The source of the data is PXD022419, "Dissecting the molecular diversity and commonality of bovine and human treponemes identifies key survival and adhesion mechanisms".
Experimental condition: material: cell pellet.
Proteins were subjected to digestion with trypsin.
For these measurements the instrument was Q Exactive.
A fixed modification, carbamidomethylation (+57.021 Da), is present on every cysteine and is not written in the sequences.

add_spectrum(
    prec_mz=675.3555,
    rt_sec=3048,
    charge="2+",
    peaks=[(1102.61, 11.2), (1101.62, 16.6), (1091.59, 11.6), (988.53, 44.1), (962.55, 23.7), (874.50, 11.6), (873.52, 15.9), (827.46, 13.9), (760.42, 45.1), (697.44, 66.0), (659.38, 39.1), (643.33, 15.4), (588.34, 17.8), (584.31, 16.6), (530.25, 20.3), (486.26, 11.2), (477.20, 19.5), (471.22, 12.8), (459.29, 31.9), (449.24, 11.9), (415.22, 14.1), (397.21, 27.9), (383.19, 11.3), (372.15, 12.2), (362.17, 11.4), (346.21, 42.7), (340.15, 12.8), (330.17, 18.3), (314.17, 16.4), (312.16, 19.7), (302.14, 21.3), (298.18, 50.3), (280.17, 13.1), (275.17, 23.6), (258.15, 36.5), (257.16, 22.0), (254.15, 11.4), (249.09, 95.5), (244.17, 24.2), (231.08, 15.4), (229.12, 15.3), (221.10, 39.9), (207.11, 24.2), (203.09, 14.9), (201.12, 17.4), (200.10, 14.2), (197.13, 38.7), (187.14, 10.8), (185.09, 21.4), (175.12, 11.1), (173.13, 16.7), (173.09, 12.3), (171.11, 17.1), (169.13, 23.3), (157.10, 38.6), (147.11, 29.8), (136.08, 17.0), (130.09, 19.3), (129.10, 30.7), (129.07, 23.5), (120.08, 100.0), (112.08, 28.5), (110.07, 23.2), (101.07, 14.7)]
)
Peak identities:
mz,ion
101.07,imm. Q
129.10,y(1)-H2O
130.09,y(1)-NH3
147.11,y(1)
185.09,b(2)-CH4SO
221.10,a(2)
231.08,b(2)-H2O
249.09,b(2)
257.16,y(2)-H2O
258.15,y(2)-NH3
275.17,y(2)
298.18,b(3)-CH4SO
302.14,TAE internal
312.16,TLD-H2O internal
314.17,AEL internal
330.17,TLD internal
346.21,y(3)
362.17,b(3)
415.22,LTAE internal
459.29,y(4)
477.20,b(4)
486.26,y(9)-NH3++
588.34,y(5)
659.38,y(6)
760.42,y(7)
873.52,y(8)
988.53,y(9)
1101.62,y(10)
Best candidate: M[Oxidation]TLDLTAELAQK
Probability: 99%
Modified residues: oxidation on M1
Elemental formula: C57H100N14O21S
Calculated monoisotopic mass: 1348.6908 Da
Intensity explained: 50%
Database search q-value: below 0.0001
Protein: Lipoprotein (HMPREF9195_00857, A0AA87NMN1)
Position in protein: 102-113